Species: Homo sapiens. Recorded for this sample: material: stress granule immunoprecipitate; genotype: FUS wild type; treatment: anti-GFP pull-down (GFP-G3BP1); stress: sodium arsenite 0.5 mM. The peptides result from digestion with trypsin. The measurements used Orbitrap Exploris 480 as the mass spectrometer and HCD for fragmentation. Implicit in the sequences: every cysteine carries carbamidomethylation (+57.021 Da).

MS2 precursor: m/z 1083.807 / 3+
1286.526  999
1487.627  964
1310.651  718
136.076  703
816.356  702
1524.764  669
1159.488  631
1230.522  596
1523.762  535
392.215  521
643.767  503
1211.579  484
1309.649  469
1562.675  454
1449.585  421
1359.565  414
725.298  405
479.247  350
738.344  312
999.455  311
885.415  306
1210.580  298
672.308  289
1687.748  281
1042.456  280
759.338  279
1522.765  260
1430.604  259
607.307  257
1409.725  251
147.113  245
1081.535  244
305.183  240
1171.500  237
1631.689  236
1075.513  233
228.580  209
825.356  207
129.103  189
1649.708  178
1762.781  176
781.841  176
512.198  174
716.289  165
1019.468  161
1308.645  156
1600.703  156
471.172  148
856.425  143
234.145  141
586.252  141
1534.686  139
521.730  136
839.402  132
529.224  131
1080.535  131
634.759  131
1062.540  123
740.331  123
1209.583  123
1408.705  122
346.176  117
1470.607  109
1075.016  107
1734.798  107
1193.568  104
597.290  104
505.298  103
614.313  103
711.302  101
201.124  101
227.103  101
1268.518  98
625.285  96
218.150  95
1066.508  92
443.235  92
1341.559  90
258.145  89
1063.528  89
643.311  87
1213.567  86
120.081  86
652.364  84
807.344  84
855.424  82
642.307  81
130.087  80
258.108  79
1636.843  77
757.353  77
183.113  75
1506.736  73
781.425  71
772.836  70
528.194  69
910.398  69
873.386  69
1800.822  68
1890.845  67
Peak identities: y1 +K = 147.113 | y2 +A = 218.150 | y3 +S = 305.183 | y4 +S = 392.215 | y5 +S = 479.247 | y6 +Q = 607.307 | y7 +M = 738.344 | y8 +F = 885.415 | y9 +N = 999.455 | y10 +C = 1159.488 | y11 +A = 1230.522 | y12 +E = 1359.565 | y13 +A = 1430.604 | y14 +G = 1487.627 | y15 +L = 1600.703 | y16 +S = 1687.748 | y17 +L = 1800.822 | b5 = 443.235 | b8 +GGD = 672.308 | b9 +S = 759.338 | b10 +G = 816.356 | b12 +PE = 1042.456 | b12^2 = 521.730 | b13 +E = 1171.500 | b13^2 = 586.252 | b14 +D = 1286.526 | b14^2 = 643.767 | b15 +Y = 1449.585 | b15^2 = 725.298 | b16 +L = 1562.675 | b16^2 = 781.841 | b17 +S = 1649.708 | b17^2 = 825.356 | b18 +L = 1762.781 | b19^2 +G = 910.398 | b20 +A = 1890.845 | y1-H2O = 129.103 | y1-NH3 = 130.087 | y2-NH3 = 201.124 | y12-H2O = 1341.559 | y14-NH3 = 1470.607 | b14-H2O = 1268.518 | b14-H2O^2 = 634.759 | b15-H2O^2 = 716.289 | b16-H2O^2 = 772.836 | b17-H2O = 1631.689 | b18-NH3^2 = 873.386 | a16 = 1534.686 | a18 = 1734.798 | int(PE) = 227.103 | int(GAE) = 258.108 | int(SLG) = 258.145 | int(PEED) = 471.172 | F immonium = 120.081 | Y immonium = 136.076
Peptide: RGTGAGGDSGPEEDYLSLGAEACNFMQSSSAK [99%]
PTMs: only the fixed ones
Monoisotopic mass: 3248.3986 Da
Share of listed intensity explained: 65%
Bond coverage: 24 of 31
Protein match: Synaptopodin-2 (SYNPO2, Q9UMS6)
Position in protein: 721-752
Measured neutral mass: 3248.399 Da
Order not shown by the fragments: R1-A5, G6-D8, P11-E12